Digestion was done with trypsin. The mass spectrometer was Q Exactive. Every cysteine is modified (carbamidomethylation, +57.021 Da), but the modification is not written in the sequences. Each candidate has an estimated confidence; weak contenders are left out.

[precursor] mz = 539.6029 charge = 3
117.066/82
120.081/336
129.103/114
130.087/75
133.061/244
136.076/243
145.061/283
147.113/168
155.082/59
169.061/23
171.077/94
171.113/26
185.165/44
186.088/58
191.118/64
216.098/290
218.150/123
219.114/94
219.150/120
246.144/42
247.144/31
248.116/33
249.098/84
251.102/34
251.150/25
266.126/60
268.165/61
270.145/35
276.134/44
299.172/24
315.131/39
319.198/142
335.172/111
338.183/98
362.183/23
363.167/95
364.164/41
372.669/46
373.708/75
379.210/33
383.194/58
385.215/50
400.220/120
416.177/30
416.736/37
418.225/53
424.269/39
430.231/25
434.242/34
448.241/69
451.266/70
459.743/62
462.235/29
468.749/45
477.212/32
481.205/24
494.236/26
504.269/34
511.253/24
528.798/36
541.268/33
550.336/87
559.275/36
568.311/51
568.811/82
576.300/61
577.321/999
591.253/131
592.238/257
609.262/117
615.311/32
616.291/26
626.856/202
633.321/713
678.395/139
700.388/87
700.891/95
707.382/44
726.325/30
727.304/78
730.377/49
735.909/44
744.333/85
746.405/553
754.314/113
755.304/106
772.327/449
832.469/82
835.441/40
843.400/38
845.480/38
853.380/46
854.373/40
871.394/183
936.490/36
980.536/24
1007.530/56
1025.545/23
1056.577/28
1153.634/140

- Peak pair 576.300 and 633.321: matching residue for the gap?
  The residue mass of glycine (G) is 57.021, which matches the gap of 57.021.

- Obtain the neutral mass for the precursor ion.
  Subtract 1.00728 from the m/z and multiply the result by 3: 1615.787 Da.

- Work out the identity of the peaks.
  m/z 129.103: y1-H2O
m/z 130.087: y1-NH3
m/z 136.076: immonium Y
m/z 147.113: y1
m/z 171.113: IG internal
m/z 186.088: GQ internal
m/z 218.150: y2
m/z 248.116: b2-H2O
m/z 249.098: b2-NH3
m/z 251.150: HL internal
m/z 266.126: b2
m/z 299.172: IGQ internal
m/z 315.131: GQE internal
m/z 319.198: y3
m/z 362.183: b3-NH3
m/z 373.708: y7++
m/z 379.210: b3
m/z 416.177: GQET internal
m/z 430.231: y4-H2O
m/z 448.241: y4
m/z 477.212: b4-NH3
m/z 481.205: HLDD internal
m/z 494.236: b4
m/z 559.275: y5-NH3
m/z 576.300: y5
m/z 591.253: b5-H2O
m/z 592.238: b5-NH3
m/z 609.262: b5
m/z 615.311: y6-H2O
m/z 616.291: y6-NH3
m/z 633.321: y6
m/z 744.333: a6
m/z 746.405: y7
m/z 754.314: b6-H2O
m/z 755.304: b6-NH3
m/z 772.327: b6
m/z 843.400: a7
m/z 845.480: y8
m/z 853.380: b7-H2O
m/z 854.373: b7-NH3
m/z 871.394: b7

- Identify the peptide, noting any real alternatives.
  QHLDDYVIGQETAK (0.99)
Probable co-eluting peptide: SGAFVPGIRPGEQTAK [z=3] - b2 145.061, b3 216.098, b4 363.167, b5 462.235, y7 730.377, y10 1056.577, y11 1153.634